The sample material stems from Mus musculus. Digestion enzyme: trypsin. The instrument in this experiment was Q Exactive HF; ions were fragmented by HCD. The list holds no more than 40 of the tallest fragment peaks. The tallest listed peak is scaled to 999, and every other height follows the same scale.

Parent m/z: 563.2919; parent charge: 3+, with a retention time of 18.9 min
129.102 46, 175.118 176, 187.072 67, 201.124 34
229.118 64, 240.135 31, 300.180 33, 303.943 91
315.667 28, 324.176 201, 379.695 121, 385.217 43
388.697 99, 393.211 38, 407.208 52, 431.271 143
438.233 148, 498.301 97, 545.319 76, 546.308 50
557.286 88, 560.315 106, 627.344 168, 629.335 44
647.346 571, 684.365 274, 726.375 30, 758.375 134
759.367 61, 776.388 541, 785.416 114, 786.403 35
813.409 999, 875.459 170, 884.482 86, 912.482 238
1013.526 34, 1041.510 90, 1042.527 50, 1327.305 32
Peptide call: VRELEGEVESEQKR
Assignment confidence: 98%
Chemical formula: C69H118N22O27
Bonds covered: 10 of 13
Species: Mus musculus
Observed mass: 1686.854 Da
What each peak is: {"175.118": "y1", "187.072": "int EG", "201.124": "int EV-CO", "229.118": "int EV", "315.667": "y5-NH3++", "324.176": "y5++", "379.695": "y6-H2O++", "385.217": "b3", "388.697": "y6++", "407.208": "b7++", "431.271": "y3", "438.233": "y7++", "498.301": "b4", "557.286": "precursor-H2O+++", "560.315": "y4", "627.344": "b5", "629.335": "y5-H2O", "647.346": "y5", "684.365": "b6", "758.375": "y6-H2O", "759.367": "y6-NH3", "776.388": "y6", "785.416": "a7", "813.409": "b7", "875.459": "y7", "884.482": "a8", "912.482": "b8", "1013.526": "a9", "1041.510": "b9"}